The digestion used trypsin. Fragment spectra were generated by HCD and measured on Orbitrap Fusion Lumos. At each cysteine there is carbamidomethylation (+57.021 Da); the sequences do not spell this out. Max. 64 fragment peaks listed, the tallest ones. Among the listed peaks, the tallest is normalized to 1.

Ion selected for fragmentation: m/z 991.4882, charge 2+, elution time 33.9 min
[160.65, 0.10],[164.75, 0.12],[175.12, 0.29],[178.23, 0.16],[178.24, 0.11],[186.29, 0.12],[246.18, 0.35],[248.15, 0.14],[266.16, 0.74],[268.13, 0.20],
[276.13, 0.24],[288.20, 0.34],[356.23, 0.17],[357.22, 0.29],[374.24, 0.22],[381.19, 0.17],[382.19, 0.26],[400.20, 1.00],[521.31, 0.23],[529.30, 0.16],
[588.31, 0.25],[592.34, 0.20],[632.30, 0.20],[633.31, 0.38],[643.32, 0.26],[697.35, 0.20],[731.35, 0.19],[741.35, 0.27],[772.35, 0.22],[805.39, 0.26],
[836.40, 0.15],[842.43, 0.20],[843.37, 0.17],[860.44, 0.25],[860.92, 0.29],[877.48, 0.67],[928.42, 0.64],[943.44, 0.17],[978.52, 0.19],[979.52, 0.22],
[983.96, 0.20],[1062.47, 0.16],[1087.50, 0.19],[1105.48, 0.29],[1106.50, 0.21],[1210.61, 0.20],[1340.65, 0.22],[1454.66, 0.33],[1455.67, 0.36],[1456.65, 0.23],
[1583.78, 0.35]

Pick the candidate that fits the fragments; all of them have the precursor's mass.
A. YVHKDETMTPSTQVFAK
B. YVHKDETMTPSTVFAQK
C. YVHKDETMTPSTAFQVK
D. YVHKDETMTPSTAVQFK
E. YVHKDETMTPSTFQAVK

Candidate C: YVHKDETMTPSTAFQVK. Ion types: b and y; matched: 9 for A, 9 for B, 13 for C, 11 for D and 10 for E.

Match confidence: 99%
Fragment assignments: b3 = 400.20, y8 = 877.48, y13 isotope = 1455.67, y2 = 246.18, y13 = 1454.66, b9 = 1105.48, y3-NH3 = 357.22, b5 = 643.32, b3-H2O = 382.19, y8-NH3 = 860.44, y4 = 521.31, y3 = 374.24, b6 = 772.35, y11 = 1210.61, y5 = 592.34, PSTAFQ internal = 632.30, b9-H2O = 1087.50, b13++ = 731.35, y9 = 978.52, HKD internal = 381.19, y3-H2O = 356.23